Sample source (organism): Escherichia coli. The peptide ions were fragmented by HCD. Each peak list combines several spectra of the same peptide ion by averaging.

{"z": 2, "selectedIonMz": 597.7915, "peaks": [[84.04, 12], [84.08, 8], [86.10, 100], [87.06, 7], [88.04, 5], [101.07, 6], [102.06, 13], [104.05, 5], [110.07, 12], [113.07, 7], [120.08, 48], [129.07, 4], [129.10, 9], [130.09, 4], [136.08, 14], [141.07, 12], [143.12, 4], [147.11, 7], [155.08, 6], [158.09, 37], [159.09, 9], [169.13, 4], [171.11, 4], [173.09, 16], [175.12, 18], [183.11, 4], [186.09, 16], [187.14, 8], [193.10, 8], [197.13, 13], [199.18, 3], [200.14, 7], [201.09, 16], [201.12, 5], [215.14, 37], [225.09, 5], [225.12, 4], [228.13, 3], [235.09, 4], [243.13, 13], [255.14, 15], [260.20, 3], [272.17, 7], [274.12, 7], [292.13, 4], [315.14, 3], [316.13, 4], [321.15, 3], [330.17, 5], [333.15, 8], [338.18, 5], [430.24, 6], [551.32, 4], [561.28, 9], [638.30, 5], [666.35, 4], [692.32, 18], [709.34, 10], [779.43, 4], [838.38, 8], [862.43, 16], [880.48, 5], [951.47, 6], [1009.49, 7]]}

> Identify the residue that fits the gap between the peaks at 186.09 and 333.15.
The spacing of 147.06 matches phenylalanine (F), whose residue mass is 147.07.

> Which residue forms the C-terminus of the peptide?
R (arginine).

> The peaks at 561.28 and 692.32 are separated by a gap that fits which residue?
The difference is 131.04, which corresponds to methionine (M), residue mass 131.04.

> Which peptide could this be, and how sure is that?
NAFGIMMGTPR, firm, 99%

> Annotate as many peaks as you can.
86.10 immonium L/I, 87.06 a1, 104.05 immonium M, 120.08 immonium F, 143.12 internal GI-CO, 158.09 a2, 171.11 internal GI, 175.12 y1, 186.09 b2, 255.14 y2-NH3, 272.17 y2, 315.14 b3-H2O, 316.13 b3-NH3, 333.15 b3, 430.24 y4, 561.28 y5, 692.32 y6, 862.43 y8, 1009.49 y9

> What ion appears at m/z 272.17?
The signal at m/z 272.17 corresponds to y2, namely the last 2 residues (PR), charge 1+.

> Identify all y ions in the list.
y1, y2, y4, y5, y6, y8 and y9.

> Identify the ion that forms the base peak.
The ion at m/z 86.10 is immonium L/I, corresponding to the immonium ion of leucine or isoleucine.